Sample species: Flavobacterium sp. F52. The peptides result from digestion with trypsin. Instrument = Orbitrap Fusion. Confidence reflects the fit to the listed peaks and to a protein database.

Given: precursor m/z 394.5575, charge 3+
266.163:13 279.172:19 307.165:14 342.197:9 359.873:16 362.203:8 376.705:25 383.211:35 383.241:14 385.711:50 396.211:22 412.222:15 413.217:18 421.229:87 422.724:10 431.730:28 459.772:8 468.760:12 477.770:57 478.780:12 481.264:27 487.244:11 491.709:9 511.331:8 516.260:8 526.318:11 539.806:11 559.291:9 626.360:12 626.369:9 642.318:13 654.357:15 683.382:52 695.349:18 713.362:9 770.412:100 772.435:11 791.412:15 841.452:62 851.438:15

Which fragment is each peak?
y3 at 383.241, y4 at 511.331, y5 at 626.360, y6 at 683.382, y6(2+) at 342.197, y7 at 770.412, y7(2+) at 385.711, y8 at 841.452, y8(2+) at 421.229, y9(2+) at 477.770, y7-H2O(2+) at 376.705, y8-H2O(2+) at 412.222, y9-H2O(2+) at 468.760

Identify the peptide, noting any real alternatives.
{"NLIASGDKVHK": "almost certain, 99%"}

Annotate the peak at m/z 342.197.
The ion y6(2+) gives the peak at m/z 342.197; it corresponds to the last 6 residues (GDKVHK), charge 2+.

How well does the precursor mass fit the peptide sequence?
Using the theoretical m/z of 394.5594, one obtains an error of -4.9 ppm.

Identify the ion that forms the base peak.
m/z 770.412 is due to y7, that is, the last 7 residues (SGDKVHK), charge 1+.